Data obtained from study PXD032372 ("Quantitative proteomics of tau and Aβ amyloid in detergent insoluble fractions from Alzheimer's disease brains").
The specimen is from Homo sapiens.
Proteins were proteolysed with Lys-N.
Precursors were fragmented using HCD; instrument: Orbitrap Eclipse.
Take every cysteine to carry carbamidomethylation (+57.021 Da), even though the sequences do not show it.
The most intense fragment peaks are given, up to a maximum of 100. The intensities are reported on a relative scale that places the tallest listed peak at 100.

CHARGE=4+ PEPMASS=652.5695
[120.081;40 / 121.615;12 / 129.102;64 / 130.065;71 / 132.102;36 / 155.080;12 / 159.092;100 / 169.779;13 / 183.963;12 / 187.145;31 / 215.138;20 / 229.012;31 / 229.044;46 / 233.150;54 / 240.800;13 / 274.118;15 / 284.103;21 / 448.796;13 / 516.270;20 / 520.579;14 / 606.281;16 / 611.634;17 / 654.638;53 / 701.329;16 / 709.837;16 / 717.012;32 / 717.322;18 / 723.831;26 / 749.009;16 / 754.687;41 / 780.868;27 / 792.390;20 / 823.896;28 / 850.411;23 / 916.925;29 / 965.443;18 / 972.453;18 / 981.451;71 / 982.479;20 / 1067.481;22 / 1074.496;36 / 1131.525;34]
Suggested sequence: KSRFTDDDKTDHLSWEWNLTI (confidence 99%)
Modified residues: none; Elemental formula: C116H171N31O38; Calculated mass: 2606.2401 Da; Error: +3.4 ppm; Explained intensity: 55%; Protein's organism: Homo sapiens
Assignments:
  132.10 y1 +I
  233.15 y2 +T
  850.41 b7
  965.44 b8 +D
  723.83 b12^2+
  520.58 b13^3+ +L
  823.90 b14^2+ +S
  916.93 b15^2+ +W
  611.63 b15^3+
  981.45 b16^2+ +E
  654.64 b16^3+
  1074.50 b17^2+ +W
  1131.53 b18^2+ +N
  754.69 b18^3+
  215.14 y2-H2O
  972.45 b16-H2O^2+
  274.12 int(SW)
  120.08 immonium F
  159.09 immonium W